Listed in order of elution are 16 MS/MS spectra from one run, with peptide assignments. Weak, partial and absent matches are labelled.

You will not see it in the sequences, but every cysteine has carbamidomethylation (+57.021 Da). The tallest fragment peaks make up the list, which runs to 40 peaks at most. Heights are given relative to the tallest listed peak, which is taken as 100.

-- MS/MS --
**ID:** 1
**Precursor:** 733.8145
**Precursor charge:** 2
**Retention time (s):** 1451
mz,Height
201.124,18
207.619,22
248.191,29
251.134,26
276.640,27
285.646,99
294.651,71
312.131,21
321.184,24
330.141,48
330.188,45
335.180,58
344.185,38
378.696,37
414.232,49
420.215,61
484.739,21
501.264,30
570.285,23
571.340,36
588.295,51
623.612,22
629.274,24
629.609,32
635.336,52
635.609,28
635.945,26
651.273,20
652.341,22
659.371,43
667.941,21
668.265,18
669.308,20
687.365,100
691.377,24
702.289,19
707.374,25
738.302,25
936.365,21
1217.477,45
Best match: no peptide assigned

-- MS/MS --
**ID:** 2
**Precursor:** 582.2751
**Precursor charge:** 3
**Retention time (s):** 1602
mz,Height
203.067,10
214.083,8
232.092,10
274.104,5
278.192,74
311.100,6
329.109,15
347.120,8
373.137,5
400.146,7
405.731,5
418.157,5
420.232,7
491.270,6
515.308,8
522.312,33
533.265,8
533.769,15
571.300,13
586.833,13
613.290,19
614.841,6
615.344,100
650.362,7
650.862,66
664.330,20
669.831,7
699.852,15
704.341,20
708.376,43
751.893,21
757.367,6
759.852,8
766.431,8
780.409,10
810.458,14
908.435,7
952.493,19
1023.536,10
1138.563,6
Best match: SGSDAGEAR(+6)PPTPAS(ph)PR(+6) [98%]
Chemical formula: C55[13C]12H110N23O29P
Explained intensity: 79%
Bond coverage: 6 of 16
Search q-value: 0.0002
From protein: Signal-induced proliferation-associated protein 1 (SIPA1, Q96FS4)
Residues: 53-69
Peak assignments:
  203.067 int SD
  214.083 b3-H2O
  232.092 b3
  274.104 int SDA
  278.192 y2
  329.109 b4-H2O
  347.120 b4
  373.137 int DAGE
  400.146 b5-H2O
  405.731 y8-H3PO4 2+
  418.157 b5
  420.232 int GEAR(+6)
  515.308 y5-H3PO4
  522.312 y10-H3PO4 2+
  571.300 y10 2+
  586.833 y11-H3PO4 2+
  615.344 y12-H3PO4 2+
  650.862 y13-H3PO4 2+
  664.330 y12 2+
  699.852 y13 2+
  708.376 y14-H3PO4 2+
  751.893 y15-H3PO4 2+
  757.367 y14 2+
  780.409 y16-H3PO4 2+
  810.458 y8-H3PO4
  908.435 y8

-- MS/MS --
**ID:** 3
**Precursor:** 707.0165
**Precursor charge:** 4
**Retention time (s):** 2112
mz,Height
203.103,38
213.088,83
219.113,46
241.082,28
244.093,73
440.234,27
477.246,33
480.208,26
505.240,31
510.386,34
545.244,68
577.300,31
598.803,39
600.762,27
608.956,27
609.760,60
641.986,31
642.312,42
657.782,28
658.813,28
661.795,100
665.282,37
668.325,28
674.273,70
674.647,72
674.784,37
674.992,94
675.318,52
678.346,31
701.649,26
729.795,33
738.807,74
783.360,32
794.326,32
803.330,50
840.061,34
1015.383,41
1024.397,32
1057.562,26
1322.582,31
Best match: AFGESSTES(ph)DEEEEEGCGHTHCVR(+6) [70%] or AFGES(ph)STESDEEEEEGCGHTHCVR(+6) [10%] or AFGESS(ph)TESDEEEEEGCGHTHCVR(+6) [10%]
These differ only in where the modification sits.
From protein: E3 ubiquitin-protein ligase PPP1R11 (PPP1R11, O60927)
Residues: 69-92
Peak assignments (best match):
  219.113 b2
  545.244 y9 2+
  577.300 y4
  600.762 y10-H2O 2+
  609.760 y10 2+
  665.282 y11-H2O 2+
  678.346 y5
  738.807 y12 2+
  794.326 y13-H2O 2+
  803.330 y13 2+
  1024.397 y17-H3PO4 2+

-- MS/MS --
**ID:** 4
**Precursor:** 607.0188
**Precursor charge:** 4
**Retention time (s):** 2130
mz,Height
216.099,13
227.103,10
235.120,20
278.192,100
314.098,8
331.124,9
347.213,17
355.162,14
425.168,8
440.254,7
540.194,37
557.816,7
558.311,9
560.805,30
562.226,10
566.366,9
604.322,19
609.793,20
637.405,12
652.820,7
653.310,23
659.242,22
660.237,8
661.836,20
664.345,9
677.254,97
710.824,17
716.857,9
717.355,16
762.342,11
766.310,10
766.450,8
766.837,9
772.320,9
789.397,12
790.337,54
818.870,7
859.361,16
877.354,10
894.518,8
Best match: HPPDDDLSQDSPEQEASK(+4)S(ph)PR(+6) [98%]
Chemical formula: C89[13C]6H144[2H]4N29O43P
Explained intensity: 83%
Bond coverage: 9 of 20
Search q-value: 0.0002
From protein: Forkhead box protein J2 (FOXJ2, Q9P0K8)
Residues: 154-174
Peak assignments:
  216.099 int SQ
  227.103 int PE
  235.120 b2
  278.192 y2
  331.124 int SQD
  347.213 y3-H3PO4
  355.162 int PEQ
  425.168 int PPDD
  540.194 int PPDDD
  560.805 y10-H3PO4 2+
  562.226 b5
  566.366 y5-H3PO4
  604.322 y11-H3PO4 2+
  609.793 y10 2+
  637.405 y6-H3PO4
  653.310 y11 2+
  659.242 b6-H2O
  661.836 y12-H3PO4 2+
  664.345 y5
  677.254 b6
  710.824 y12 2+
  762.342 a7
  766.450 y7-H3PO4
  772.320 b7-H2O
  790.337 b7
  859.361 b8-H2O

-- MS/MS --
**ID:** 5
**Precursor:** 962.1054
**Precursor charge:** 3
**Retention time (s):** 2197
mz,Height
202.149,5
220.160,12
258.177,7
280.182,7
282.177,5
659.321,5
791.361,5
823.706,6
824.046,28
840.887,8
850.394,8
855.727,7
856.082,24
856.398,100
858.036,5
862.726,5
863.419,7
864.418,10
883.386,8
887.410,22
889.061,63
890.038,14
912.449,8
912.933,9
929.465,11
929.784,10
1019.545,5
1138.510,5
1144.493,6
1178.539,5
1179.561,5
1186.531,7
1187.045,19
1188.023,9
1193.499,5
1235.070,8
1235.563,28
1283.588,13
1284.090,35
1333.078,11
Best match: SK(+4)PPPTYES(ph)EEEDK(+4)CK(+4)PMSYEEK(+4) [60%] or SK(+4)PPPT(ph)YESEEEDK(+4)CK(+4)PMSYEEK(+4) [30%]
These differ only in where the modification sits.
From protein: Bromodomain-containing protein 4 (BRD4, O60885)
Residues: 593-615
Peak assignments (best match):
  202.149 b2-H2O
  220.160 b2
  280.182 y2
  659.321 y5
  887.410 y7
  889.061 y21 3+
  1019.545 y8
  1138.510 y18-H3PO4 2+
  1179.561 y9
  1187.045 y19-H3PO4 2+
  1235.563 y20-H3PO4 2+
  1284.090 y21-H3PO4 2+
  1333.078 y21 2+

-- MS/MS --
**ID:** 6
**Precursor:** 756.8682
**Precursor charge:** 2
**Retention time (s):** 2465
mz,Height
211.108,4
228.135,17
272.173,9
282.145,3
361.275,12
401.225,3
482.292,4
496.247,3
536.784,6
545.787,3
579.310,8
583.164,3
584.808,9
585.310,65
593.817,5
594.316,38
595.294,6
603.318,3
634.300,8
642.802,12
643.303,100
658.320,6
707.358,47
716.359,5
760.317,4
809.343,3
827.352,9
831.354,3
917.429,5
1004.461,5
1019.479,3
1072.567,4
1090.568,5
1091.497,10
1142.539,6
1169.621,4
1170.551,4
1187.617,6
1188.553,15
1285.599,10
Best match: INPPSSGGTSSS(ph)PIK(+4) [55%] or INPPSSGGTS(ph)SSPIK(+4) [15%] or INPPSSGGTSS(ph)SPIK(+4) [10%] or INPPSSGGT(ph)SSSPIK(+4) [5%]
These differ only in where the modification sits.
From protein: POU domain, class 2, transcription factor 1 (POU2F1, P14859)
Residues: 437-451
Peak assignments (best match):
  211.108 b2-NH3
  228.135 b2
  282.145 int PPS
  361.275 y3
  545.787 y12-H3PO4 2+
  594.316 y13-H3PO4 2+
  634.300 y13-H2O 2+
  643.303 y13 2+
  917.429 y9
  1004.461 y10
  1090.568 y12-H3PO4
  1091.497 y11
  1187.617 y13-H3PO4
  1188.553 y12
  1285.599 y13

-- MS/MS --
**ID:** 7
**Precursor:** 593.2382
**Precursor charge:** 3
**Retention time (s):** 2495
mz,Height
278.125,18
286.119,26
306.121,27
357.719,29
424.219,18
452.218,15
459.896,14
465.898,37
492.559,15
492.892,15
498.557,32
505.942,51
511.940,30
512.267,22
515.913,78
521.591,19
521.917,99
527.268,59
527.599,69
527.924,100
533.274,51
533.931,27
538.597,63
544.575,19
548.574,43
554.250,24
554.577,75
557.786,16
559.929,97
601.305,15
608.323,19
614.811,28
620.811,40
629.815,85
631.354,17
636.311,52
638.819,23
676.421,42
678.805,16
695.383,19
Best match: EGHGS(ph)S(ph)SFDR(+6)ELER(+6) [45%] or EGHGS(ph)SS(ph)FDR(+6)ELER(+6) [10%] or EGHGSS(ph)S(ph)FDR(+6)ELER(+6) [5%]
These differ only in where the modification sits.
Peak assignments (best match):
  306.121 b3-H2O
  357.719 y5 2+
  678.805 y11-H3PO4 2+

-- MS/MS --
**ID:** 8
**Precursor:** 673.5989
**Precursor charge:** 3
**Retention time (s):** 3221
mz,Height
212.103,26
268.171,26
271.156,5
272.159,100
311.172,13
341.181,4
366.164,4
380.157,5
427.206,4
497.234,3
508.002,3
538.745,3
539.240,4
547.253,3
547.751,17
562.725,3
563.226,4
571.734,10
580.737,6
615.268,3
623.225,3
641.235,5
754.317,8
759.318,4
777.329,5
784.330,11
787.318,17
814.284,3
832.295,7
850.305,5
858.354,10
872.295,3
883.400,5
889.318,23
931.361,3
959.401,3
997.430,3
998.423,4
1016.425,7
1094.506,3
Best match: EDDR(+6)S(ph)WQGTADGGMMDR(+6) [90%]
Chemical formula: C63[13C]12H116N25O34PS2
Explained intensity: 13%
Bond coverage: 6 of 16
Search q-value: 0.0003
From protein: Scaffold attachment factor B1 (SAFB, Q15424)
Residues: 828-844
Peak assignments:
  427.206 y3
  615.268 y5
  777.329 b6-H3PO4
  787.318 y7
  858.354 y8
  959.401 y9
  1016.425 y10

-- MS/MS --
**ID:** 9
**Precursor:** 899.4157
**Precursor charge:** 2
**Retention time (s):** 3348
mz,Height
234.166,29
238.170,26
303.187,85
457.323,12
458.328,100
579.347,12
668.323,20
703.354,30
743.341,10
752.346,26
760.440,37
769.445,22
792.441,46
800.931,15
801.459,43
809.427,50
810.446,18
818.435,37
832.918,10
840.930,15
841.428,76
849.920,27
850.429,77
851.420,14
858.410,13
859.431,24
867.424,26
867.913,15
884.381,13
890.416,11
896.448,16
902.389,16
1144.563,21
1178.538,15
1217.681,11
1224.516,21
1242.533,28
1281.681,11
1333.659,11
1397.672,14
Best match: R(+6)AS(ph)PGLSM(ox)PSSS(ph)PPIK(+4) [55%] or R(+6)AS(ph)PGLSM(ox)PSS(ph)SPPIK(+4) [15%] or R(+6)AS(ph)PGLSM(ox)PS(ph)SSPPIK(+4) [5%]
These differ only in where the modification sits.
Peak assignments (best match):
  234.166 b2
  303.187 b3-H3PO4
  458.328 y4
  668.323 b6
  850.429 p-H3PO4 2+
  867.424 p-CH4SO 2+
  884.381 b8-H2O
  890.416 p-H2O 2+
  896.448 y8
  902.389 b8
  1242.533 b12-H3PO4
  1397.672 y13

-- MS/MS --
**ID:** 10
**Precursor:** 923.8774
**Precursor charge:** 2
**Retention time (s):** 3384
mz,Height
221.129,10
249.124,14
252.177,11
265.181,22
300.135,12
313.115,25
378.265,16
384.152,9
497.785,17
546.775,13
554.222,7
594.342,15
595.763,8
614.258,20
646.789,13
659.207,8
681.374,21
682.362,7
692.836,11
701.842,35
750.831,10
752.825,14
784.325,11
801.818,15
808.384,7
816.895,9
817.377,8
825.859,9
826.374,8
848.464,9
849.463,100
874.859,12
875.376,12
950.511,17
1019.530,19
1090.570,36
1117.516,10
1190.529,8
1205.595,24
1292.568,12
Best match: FTS(ph)QDAS(ph)TPASSELNK(+4) [95%]
Chemical formula: C70H109[2H]4N19O35P2
Explained intensity: 50%
Bond coverage: 9 of 15
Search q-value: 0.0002
From protein: Claspin (CLSPN, Q9HAW4)
Residues: 948-963
Peak assignments:
  221.129 a2
  249.124 b2
  265.181 y2
  378.265 y3
  594.342 y5
  659.207 b5
  681.374 y6
  750.831 y14-H3PO4 2+
  849.463 y8
  950.511 y9
  1019.530 y10-H3PO4
  1090.570 y11-H3PO4
  1117.516 y10
  1205.595 y12-H3PO4

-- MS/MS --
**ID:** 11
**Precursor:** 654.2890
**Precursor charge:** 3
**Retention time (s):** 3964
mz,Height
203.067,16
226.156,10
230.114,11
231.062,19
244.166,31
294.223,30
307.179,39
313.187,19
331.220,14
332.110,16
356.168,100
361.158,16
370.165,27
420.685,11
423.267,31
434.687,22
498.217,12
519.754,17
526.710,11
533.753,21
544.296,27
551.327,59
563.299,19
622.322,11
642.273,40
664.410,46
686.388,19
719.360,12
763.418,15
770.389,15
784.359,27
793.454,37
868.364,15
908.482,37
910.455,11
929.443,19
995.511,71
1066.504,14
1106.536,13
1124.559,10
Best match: R(+6)S(ph)VSGS(ph)PESDELQELR(+6) [65%] or R(+6)S(ph)VS(ph)GSPESDELQELR(+6) [20%] or R(+6)SVS(ph)GS(ph)PESDELQELR(+6) [10%]
These differ only in where the modification sits.
From protein: Treslin (TICRR, Q7Z2Z1)
Residues: 833-848
Peak assignments (best match):
  203.067 int SD
  294.223 y2
  331.220 b3-H3PO4
  332.110 int ESD
  370.165 b7-H3PO4 2+
  423.267 y3
  434.687 b8-H3PO4 2+
  498.217 b4-H2O
  551.327 y4
  642.273 b6-H3PO4
  664.410 y5
  793.454 y6
  868.364 b8-H3PO4
  908.482 y7
  995.511 y8
  1106.536 y9-H2O
  1124.559 y9

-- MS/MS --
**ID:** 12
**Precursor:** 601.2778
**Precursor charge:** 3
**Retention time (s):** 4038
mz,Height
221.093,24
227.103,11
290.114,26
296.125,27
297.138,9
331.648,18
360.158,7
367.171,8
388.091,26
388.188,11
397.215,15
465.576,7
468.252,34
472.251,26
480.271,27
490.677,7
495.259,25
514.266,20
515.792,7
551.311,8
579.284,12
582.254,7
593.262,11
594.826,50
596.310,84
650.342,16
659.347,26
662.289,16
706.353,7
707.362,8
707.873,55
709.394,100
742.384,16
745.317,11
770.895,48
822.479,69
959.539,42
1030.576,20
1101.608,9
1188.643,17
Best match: YGS(ph)PESAAHLIQASER(+6) [99%]
Chemical formula: C67[13C]6H115N22O29P
Explained intensity: 82%
Bond coverage: 12 of 15
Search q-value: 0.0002
From protein: E3 ubiquitin-protein ligase LNX (LNX1, Q8TBB1)
Residues: 439-454
Peak assignments:
  221.093 b2
  227.103 int PE
  290.114 b3-H3PO4
  367.171 int SAAH
  388.091 b3
  397.215 y3
  468.252 y4
  472.251 y13 3+
  480.271 y8 2+
  490.677 b9 2+
  515.792 y9 2+
  551.311 y10 2+
  579.284 y5-NH3
  594.826 y11 2+
  596.310 y5
  650.342 y12-H2O 2+
  659.347 y12 2+
  707.873 y13 2+
  709.394 y6
  742.384 y14-H3PO4 2+
  745.317 b8-H3PO4
  770.895 y15-H3PO4 2+
  822.479 y7
  959.539 y8
  1030.576 y9
  1101.608 y10
  1188.643 y11

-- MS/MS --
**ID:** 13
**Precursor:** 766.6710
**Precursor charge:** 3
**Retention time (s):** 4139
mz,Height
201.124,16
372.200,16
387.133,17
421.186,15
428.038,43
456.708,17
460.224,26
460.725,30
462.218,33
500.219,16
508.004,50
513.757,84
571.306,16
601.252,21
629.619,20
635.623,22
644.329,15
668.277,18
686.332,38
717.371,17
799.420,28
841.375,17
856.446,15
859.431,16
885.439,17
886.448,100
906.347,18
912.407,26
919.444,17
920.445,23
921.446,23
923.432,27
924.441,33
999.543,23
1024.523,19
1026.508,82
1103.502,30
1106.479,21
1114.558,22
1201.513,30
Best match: R(+6)TGS(ph)NIS(ph)GASSDISLDEQYK(+4) [60%] or R(+6)T(ph)GSNIS(ph)GASSDISLDEQYK(+4) [15%] or R(+6)T(ph)GS(ph)NISGASSDISLDEQYK(+4) [15%]
These differ only in where the modification sits.
From protein: Oxysterol-binding protein 1 (OSBP, P22059)
Residues: 376-395
Peak assignments (best match):
  421.186 b8-H3PO4 2+
  456.708 b9-H3PO4 2+
  500.219 b10-H3PO4 2+
  571.306 y4
  601.252 b12-H3PO4 2+
  686.332 y5
  799.420 y6
  841.375 b8-H3PO4
  886.448 y7
  912.407 b9-H3PO4
  999.543 y8
  1114.558 y9
  1201.513 b12-H3PO4

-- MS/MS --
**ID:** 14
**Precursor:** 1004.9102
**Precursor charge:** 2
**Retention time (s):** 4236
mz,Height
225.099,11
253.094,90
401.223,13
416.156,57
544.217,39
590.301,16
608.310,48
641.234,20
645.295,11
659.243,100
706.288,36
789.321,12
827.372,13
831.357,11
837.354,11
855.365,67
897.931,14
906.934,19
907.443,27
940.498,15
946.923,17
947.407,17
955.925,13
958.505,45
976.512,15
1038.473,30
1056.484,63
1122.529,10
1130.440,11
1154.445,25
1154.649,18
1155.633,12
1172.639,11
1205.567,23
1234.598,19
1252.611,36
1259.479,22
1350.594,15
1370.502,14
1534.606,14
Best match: DHYQDPVPGIT(ph)PSSS(ph)SR(+6) [40%] or DHYQDPVPGIT(ph)PSSSS(ph)R(+6) [20%] or DHYQDPVPGIT(ph)PSS(ph)SSR(+6) [20%] or DHYQDPVPGIT(ph)PS(ph)SSSR(+6) [15%]
These differ only in where the modification sits.
From protein: Transcription elongation factor SPT6 (SUPT6H, Q7KZ85)
Residues: 1513-1529
Peak assignments (best match):
  225.099 a2
  253.094 b2
  416.156 b3
  544.217 b4
  608.310 y6-H3PO4
  641.234 b5-H2O
  659.243 b5
  706.288 y6
  789.321 y7-H3PO4
  827.372 a7
  837.354 b7-H2O
  855.365 b7
  947.407 y16 2+
  955.925 p-H3PO4 2+
  1056.484 y10-H3PO4
  1122.529 b10
  1205.567 b11-H3PO4
  1252.611 y12-H3PO4
  1350.594 y12

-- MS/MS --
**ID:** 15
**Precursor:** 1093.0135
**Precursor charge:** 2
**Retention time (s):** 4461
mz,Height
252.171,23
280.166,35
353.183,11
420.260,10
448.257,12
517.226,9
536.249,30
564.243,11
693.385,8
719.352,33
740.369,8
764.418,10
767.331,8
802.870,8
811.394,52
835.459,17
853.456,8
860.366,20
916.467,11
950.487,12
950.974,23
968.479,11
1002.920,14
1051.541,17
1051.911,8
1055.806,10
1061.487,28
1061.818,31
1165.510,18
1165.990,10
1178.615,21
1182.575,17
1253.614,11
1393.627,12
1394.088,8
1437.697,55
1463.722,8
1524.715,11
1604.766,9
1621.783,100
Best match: VSS(ph)PLPSPSAMTDAANSQAAAK(+4) [95%]
Chemical formula: C87H142[2H]4N25O36PS
Explained intensity: 56%
Bond coverage: 10 of 21
From protein: Transcriptional repressor p66-beta (GATAD2B, Q8WXI9)
Residues: 332-353
Peak assignments:
  353.183 b4-H3PO4
  536.249 a5
  564.243 b5
  693.385 y7
  719.352 y15 2+
  764.418 y8
  811.394 y17 2+
  835.459 y9
  916.467 y19 2+
  950.487 y10
  950.974 y20-H3PO4 2+
  1051.541 y11
  1182.575 y12
  1253.614 y13
  1437.697 y15
  1604.766 y17-NH3
  1621.783 y17

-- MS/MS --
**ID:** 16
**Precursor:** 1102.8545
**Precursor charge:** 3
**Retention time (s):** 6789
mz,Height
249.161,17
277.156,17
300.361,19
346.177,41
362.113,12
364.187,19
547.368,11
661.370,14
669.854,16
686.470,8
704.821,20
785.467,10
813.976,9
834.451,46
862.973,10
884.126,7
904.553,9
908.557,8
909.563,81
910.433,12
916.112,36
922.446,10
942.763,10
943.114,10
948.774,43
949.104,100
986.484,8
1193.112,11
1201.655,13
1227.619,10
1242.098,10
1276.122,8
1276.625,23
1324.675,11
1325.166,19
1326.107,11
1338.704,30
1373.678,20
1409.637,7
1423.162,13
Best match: YLSVPPS(ph)PNISTSESR(+6)S(ph)PPEGDTTLFLSR(+6) [25%] or YLSVPPS(ph)PNIS(ph)TSESR(+6)SPPEGDTTLFLSR(+6) [10%] or YLSVPPS(ph)PNISTS(ph)ESR(+6)SPPEGDTTLFLSR(+6) [10%] or YLSVPPS(ph)PNISTSES(ph)R(+6)SPPEGDTTLFLSR(+6) [10%]
These differ only in where the modification sits.
Peak assignments (best match):
  249.161 a2
  277.156 b2
  346.177 b3-H2O
  362.113 int PPS(ph)
  364.187 b3
  669.854 y12 2+
  1193.112 y22-H3PO4 2+
  1242.098 y22 2+
  1338.704 y12

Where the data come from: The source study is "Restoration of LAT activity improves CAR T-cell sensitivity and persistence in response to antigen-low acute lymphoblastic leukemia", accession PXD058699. The biological material was derived from Homo sapiens. Experimental condition: strain: Jurkat (CD22BBz CAR clone) co-incubated with NALM6; material: cells; time: 15 min co-incubation; extract: phosphopeptides (TiO2 and Fe-NTA enrichment); fraction: high pH fraction 6. Peptides were generated by digestion with trypsin. Instrument: Q Exactive HF-X, HCD.